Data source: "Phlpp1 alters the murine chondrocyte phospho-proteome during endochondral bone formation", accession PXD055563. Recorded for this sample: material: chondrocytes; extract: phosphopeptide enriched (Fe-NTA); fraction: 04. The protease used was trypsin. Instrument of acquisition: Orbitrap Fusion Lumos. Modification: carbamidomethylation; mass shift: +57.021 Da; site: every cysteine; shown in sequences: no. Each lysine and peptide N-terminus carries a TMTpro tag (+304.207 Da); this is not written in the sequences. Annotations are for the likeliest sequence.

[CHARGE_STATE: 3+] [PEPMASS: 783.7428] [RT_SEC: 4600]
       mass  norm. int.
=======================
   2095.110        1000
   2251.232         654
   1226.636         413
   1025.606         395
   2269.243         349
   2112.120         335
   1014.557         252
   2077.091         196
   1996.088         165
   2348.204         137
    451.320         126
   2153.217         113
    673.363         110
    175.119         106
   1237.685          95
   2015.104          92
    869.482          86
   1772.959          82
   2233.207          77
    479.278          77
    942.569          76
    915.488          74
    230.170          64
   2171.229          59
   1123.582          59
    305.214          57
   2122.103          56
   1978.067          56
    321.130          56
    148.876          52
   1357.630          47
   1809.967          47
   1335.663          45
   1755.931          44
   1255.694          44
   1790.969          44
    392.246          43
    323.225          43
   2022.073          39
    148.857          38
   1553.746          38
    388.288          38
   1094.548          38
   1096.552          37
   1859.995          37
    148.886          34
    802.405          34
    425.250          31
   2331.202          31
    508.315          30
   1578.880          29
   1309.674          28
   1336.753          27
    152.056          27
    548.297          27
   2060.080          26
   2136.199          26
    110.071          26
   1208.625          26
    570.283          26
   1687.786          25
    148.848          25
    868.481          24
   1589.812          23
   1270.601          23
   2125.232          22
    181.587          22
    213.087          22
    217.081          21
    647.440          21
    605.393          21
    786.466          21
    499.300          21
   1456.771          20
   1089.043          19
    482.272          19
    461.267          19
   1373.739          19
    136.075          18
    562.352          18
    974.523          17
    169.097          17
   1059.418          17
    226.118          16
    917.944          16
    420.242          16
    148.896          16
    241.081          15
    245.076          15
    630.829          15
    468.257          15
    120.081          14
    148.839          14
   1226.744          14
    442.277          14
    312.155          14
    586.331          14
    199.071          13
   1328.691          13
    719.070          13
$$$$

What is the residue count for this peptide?
19 amino acid residues.

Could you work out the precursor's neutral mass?
Evaluating 3 × (m/z − 1.00728) gives 2348.207 Da.

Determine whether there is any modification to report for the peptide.
Yes (phosphorylation on T7).

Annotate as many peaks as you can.
175.119 y1 +R; 442.277 y4 +PAV; 499.300 y5 +G; 586.331 y6 +S; 673.363 y7 +S; 802.405 y8 +E; 915.488 y9 +L; 1014.557 y10 +V; 1226.636 y12 +PD; 392.246 b1 +S; 479.278 b2 +S; 786.466 b5 +PPL; 942.569 b6 +R; 1123.582 b7 +T(ph); 1335.663 b9 +PD; 425.250 y4-NH3; 482.272 y5-NH3; 1208.625 y12-H2O; 1309.674 y13-H3PO4; 1772.959 y17-H3PO4; 1859.995 y18-H3PO4; 461.267 b2-H2O; 1025.606 b7-H3PO4; 1237.685 b9-H3PO4; 1336.753 b10-H3PO4; 1578.880 b12-H3PO4; 1809.967 b15-H3PO4; 1978.067 b17-H3PO4; 226.118 internal GPA; 312.155 internal PDV; 305.214 intact tag

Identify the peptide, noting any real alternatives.
SSPPLRT(ph)PDVLESSGPAVR (0.99)